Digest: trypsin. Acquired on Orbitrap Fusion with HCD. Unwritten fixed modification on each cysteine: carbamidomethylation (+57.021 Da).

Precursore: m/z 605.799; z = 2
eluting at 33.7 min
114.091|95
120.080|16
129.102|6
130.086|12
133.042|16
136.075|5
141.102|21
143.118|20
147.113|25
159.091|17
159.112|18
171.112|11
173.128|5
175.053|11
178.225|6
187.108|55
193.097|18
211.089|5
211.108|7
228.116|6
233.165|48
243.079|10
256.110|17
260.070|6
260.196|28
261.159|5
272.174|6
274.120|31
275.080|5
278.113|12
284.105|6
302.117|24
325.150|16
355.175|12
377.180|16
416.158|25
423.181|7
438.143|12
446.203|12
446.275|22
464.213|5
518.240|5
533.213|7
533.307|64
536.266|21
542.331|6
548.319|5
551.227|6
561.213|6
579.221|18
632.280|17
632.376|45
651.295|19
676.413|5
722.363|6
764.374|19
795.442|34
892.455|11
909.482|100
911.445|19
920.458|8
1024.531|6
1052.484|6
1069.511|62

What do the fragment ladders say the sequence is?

The precursor appears at m/z 605.799 with charge 2+; its neutral mass is 1209.583 Da.

y series, read from the C-terminus, beginning at water plus a proton (19.018):
y1 147.113: +128.095 = K
y2 260.196: +113.083 = L/I
y3 446.275: +186.079 = W
y4 533.307: +87.032 = S
y5 632.376: +99.069 = V
y6 795.442: +163.066 = Y
y7 909.482: +114.040 = N
y8 1069.511: +160.029 = C(+57.02)
Remainder from the last y ion to MH+: 141.08 = V with the terminal +42.01

b series, N-terminal end first, starting from the mass of a proton (1.007):
b2 302.117: +301.110 = tentatively D + W, order unknown
b3 416.158: +114.041 = N
b4 579.221: +163.063 = Y

The match is [+42.0106]-VCNYVSWIK (calculated mass 1209.585 Da). Note that the steps do not separate L from I.

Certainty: 85%
Peak annotations: 147.113: y1; 260.196: y2; 446.275: y3; 533.307: y4; 632.376: y5; 795.442: y6; 909.482: y7; 1069.511: y8; 302.117: b2; 416.158: b3; 579.221: b4; 129.102: y1-H2O; 130.086: y1-NH3; 892.455: y7-NH3; 1052.484: y8-NH3; 284.105: b2-H2O; 561.213: b4-H2O; 114.091: a1; 274.120: a2; 551.227: a4; 159.112: int. VS-CO; 187.108: int. VS; 275.080: int. CN; 278.113: int. NY; 377.180: int. NYV; 438.143: int. CNY; 464.213: int. NYVS; 133.042: immonium C(cam); 136.075: immonium Y; 159.091: immonium W